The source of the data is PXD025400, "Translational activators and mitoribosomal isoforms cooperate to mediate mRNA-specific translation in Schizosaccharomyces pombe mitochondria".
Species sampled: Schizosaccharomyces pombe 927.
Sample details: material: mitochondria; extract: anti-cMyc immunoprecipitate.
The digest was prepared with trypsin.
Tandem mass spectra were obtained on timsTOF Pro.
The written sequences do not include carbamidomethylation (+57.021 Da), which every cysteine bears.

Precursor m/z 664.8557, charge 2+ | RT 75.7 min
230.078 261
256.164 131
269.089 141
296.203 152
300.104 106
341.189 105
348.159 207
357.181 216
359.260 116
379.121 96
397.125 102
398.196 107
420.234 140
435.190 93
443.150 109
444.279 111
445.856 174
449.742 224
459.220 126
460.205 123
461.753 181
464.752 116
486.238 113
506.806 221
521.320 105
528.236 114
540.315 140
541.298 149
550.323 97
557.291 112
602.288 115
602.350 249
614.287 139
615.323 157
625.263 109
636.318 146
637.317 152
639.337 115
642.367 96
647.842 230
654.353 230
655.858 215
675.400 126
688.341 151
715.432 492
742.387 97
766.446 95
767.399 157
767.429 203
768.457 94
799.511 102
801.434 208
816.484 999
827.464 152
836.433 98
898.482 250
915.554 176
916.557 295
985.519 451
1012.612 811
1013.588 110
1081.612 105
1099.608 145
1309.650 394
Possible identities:
#1 DNSPVTLQDLVK (prob. 99%)
Modified residues: none
Formula: C57H97N15O21
Calculated monoisotopic mass: 1327.6983 Da
Error: -1.1 ppm
Matched intensity: 33%
Backbone bonds with an ion: 7 of 11
Protein: Probable importin c550.11 (SPCC550.11, O59809)
Location: 990-1001
Neutral mass: 1327.697 Da
Residues whose order the peaks leave open: D1-N2, Q8-D9, L10-K12
Annotation:
230.078 261 b2
256.164 131 unknown
269.089 141 unknown
296.203 152 unknown
300.104 106 unknown
341.189 105 unknown
348.159 207 unknown
357.181 216 unknown
359.260 116 y3
379.121 96 unknown
397.125 102 unknown
398.196 107 unknown
420.234 140 unknown
435.190 93 unknown
443.150 109 unknown
444.279 111 unknown
445.856 174 unknown
449.742 224 unknown
459.220 126 unknown
460.205 123 unknown
461.753 181 unknown
464.752 116 unknown
486.238 113 unknown
506.806 221 y9^2+
521.320 105 unknown
528.236 114 unknown
540.315 140 unknown
541.298 149 unknown
550.323 97 y10^2+
557.291 112 unknown
602.288 115 unknown
602.350 249 y5
614.287 139 b6
615.323 157 unknown
625.263 109 unknown
636.318 146 unknown
637.317 152 unknown
639.337 115 unknown
642.367 96 unknown
647.842 230 unknown
654.353 230 unknown
655.858 215 parent-H2O^2+
675.400 126 unknown
688.341 151 unknown
715.432 492 y6
742.387 97 unknown
766.446 95 unknown
767.399 157 unknown
767.429 203 unknown
768.457 94 unknown
799.511 102 unknown
801.434 208 unknown
816.484 999 y7
827.464 152 unknown
836.433 98 unknown
898.482 250 unknown
915.554 176 y8
916.557 295 unknown
985.519 451 unknown
1012.612 811 y9
1013.588 110 unknown
1081.612 105 y10-H2O
1099.608 145 unknown
1309.650 394 unknown